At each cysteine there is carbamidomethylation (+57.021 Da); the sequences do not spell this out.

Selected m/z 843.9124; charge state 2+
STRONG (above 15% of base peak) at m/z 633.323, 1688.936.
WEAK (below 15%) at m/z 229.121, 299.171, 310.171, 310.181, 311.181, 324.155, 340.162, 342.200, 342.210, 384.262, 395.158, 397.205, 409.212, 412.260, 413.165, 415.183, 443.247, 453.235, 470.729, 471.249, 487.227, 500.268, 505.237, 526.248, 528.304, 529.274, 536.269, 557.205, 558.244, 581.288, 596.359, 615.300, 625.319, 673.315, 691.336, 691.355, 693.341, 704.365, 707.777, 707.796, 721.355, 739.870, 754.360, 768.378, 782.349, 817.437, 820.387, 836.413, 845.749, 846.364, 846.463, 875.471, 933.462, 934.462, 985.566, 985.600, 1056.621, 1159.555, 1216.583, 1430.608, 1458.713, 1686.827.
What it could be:
1. VELEGPEIEGPEGGFK	50%
2. VEIEGPEIEGPEGGFK	50%
These differ only by I and L, which have the same mass.
Assigned peaks under the best match:
* 1216.583 = y12
* 1686.827 = precursor
* 342.200 = b3
* 1458.713 = y14
* 691.336 = y7
* 1159.555 = y11
* 229.121 = b2
* 820.387 = y8
* 471.249 = b4
* 754.360 = b7
* 673.315 = y13^2
* 443.247 = a4
* 625.319 = b6
* 453.235 = b4-H2O
* 933.462 = y9
* 721.355 = y14-NH3^2

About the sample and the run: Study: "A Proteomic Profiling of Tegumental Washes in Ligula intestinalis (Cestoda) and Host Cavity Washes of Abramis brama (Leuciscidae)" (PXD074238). Recorded for this sample: extract: PBS wash with protease inhibitors. Digestion of the proteins employed trypsin. Instrument for these spectra: timsTOF Pro.